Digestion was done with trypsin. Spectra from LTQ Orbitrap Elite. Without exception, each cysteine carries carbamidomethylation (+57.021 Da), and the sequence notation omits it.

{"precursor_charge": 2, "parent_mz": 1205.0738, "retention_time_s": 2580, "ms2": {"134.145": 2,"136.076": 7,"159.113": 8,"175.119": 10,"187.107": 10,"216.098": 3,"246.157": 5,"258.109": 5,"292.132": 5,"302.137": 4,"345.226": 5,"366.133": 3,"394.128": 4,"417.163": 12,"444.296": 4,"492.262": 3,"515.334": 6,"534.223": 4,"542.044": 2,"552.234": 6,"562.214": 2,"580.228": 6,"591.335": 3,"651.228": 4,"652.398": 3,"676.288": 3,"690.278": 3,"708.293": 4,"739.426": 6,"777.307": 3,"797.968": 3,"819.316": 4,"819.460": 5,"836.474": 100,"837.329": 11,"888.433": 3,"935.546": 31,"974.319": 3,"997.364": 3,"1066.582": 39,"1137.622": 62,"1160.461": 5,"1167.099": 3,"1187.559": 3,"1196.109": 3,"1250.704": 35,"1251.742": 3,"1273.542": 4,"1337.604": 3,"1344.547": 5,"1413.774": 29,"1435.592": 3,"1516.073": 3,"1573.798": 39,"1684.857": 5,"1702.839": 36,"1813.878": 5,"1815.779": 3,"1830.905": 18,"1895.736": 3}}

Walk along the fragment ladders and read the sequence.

A neutral mass of 2408.133 Da follows from the precursor at m/z 1205.0738 with charge 2+.

y series, read from the C-terminus, beginning at water plus a proton (19.018):
y1 175.119: +156.101 = R
y2 246.157: +71.038 = A
y3 345.226: +99.069 = V
y4 444.296: +99.070 = V
y5 515.334: +71.038 = A
y6 652.398: +137.064 = H
y7 739.426: +87.028 = S
y8 836.474: +97.048 = P
y9 935.546: +99.072 = V
y10 1066.582: +131.036 = M
y11 1137.622: +71.040 = A
y12 1250.704: +113.082 = L/I
y13 1413.774: +163.070 = Y
y14 1573.798: +160.024 = C(+57.02)
y15 1702.839: +129.041 = E
y16 1830.905: +128.066 = Q
Step from the final y ion to the whole peptide (MH+): 578.24 = an unread stretch

b ions read from the N-terminal end; the starting point is a proton (1.007):
b2 187.107: +186.100 = a gap (could be S + V, in either order)
b3 302.137: +115.030 = D

Between the cleavages of b 302.137 and y 1830.905, by the precursor mass: 277.11 = a gap (could be N + Y, in either order)

That gives [gap 186.100]D[gap 277.11]QECYLAMVPSHAVVAR; these steps do not settle the rest. I and L are not distinguished.

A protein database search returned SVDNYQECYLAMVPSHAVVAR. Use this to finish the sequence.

186.100 = SV (calculated 186.100)
277.11 = NY (calculated 277.106)
Peptide mass: 2408.125 Da (calculated).

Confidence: secure
Peak labels:
836.474,y8
1137.622,y11
1573.798,y14
1066.582,y10
1702.839,y15
1250.704,y12
935.546,y9
1413.774,y13
1830.905,y16
187.107,b2
175.119,y1
159.113,a2
136.076,imm Y
515.334,y5
739.426,y7
246.157,y2
292.132,YQ internal
1813.878,y16-NH3
345.226,y3
1684.857,y15-H2O
258.109,QE internal
819.460,y8-NH3
819.316,b7-NH3
444.296,y4
302.137,b3
690.278,b6-NH3
652.398,y6
492.262,PSHAV internal
562.214,b5-NH3